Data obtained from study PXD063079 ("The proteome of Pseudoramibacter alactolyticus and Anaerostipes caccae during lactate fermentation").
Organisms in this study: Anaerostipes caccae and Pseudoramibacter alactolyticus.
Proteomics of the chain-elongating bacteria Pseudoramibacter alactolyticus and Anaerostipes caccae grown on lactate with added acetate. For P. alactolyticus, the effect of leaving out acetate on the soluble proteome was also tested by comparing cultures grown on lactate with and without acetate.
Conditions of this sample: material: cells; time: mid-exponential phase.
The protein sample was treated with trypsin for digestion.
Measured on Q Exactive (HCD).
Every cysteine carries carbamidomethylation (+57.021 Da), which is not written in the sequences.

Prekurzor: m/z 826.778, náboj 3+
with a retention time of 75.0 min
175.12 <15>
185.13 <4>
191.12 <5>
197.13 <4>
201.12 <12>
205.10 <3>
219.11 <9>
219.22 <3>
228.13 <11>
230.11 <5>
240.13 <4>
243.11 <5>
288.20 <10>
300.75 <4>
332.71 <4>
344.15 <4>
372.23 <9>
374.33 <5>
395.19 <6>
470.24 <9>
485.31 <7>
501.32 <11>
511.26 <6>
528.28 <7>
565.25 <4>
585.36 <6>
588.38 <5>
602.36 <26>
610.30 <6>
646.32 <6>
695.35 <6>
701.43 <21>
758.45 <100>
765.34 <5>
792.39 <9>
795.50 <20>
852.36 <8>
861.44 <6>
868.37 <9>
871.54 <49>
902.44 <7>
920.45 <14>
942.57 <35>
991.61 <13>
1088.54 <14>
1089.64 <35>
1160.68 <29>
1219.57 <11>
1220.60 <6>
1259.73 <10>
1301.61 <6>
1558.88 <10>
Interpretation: LNQTAYTQPAMVAFAIGVTNVLR [99%]
Modifications: none
Molecular formula: C111H180N30O32S
Monoisotopic mass: 2477.3101 Da
Intensity explained: 74%
Cleavages seen: 16 of 22
From protein: Malonyl CoA-acyl carrier protein transacylase (fabD, E6MHX1)
Protein's organism: Pseudoramibacter alactolyticus
Precursor neutral mass: 2477.312 Da
Stretches of unproven order: L1-N2, Q3-A5, Y6-T7, P9-A10, N20-V21
Annotated peaks:
| m/z | ion |
|---|---|
| 175.12 | y_1 |
| 185.13 | internal-AI |
| 191.12 | internal-AF-CO |
| 201.12 | internal-VT |
| 219.11 | internal-AF |
| 228.13 | b_2 |
| 243.11 | internal-NQ |
| 288.20 | y_2 |
| 470.24 | internal-PAMVA |
| 501.32 | y_4 |
| 528.28 | b_5 |
| 602.36 | y_5 |
| 701.43 | y_6 |
| 758.45 | y_7 |
| 792.39 | b_7 |
| 871.54 | y_8 |
| 902.44 | b_8-H2O |
| 920.45 | b_8 |
| 942.57 | y_9 |
| 1088.54 | b_10 |
| 1089.64 | y_10 |
| 1160.68 | y_11 |
| 1219.57 | b_11 |
| 1259.73 | y_12 |
| 1301.61 | b_12-NH3 |
| 1558.88 | y_15 |